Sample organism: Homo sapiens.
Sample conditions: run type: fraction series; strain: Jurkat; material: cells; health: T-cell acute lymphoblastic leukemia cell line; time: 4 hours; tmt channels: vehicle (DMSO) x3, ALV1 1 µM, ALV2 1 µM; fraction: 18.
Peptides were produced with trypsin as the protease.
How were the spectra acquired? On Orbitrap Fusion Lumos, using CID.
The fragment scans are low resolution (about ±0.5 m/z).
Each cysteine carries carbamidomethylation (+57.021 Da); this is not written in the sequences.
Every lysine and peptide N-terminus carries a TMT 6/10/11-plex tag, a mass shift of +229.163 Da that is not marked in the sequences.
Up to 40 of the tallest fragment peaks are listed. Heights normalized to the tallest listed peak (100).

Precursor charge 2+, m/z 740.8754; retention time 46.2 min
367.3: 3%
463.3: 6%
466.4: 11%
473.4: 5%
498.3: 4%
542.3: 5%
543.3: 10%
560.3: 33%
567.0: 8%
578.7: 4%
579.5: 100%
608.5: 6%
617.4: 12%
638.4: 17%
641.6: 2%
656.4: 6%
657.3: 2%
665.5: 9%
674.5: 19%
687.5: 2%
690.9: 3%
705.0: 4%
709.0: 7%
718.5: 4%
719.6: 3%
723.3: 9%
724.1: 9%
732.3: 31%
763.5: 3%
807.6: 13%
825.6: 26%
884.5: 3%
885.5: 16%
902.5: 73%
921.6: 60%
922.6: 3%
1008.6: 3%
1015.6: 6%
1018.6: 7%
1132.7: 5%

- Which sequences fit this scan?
  HVIPMNPNTND (firm, 99%)

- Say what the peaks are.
  b1 (367.3) | y4 (463.3) | b2 (466.4) | y5-H2O (542.3) | y5-NH3 (543.3) | y5 (560.3) | b3 (579.5) | b9²⁺ (617.4) | y6-H2O (656.4) | b10-H2O²⁺ (665.5) | y6 or b10²⁺ (674.5) | precursor-H2O²⁺ (732.3) | b5 (807.6) | y8-H2O (884.5) | y8-NH3 (885.5) | y8 (902.5) | b6 (921.6) | b6 iso1 (922.6) | y9 (1015.6) | b7 (1018.6) | b8 (1132.7)

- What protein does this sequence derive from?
  Plastin-2 (LCP1, P13796), residues 142 to 152.

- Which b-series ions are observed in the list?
  b1, b2, b3, b5, b6, b7, b8 and b9.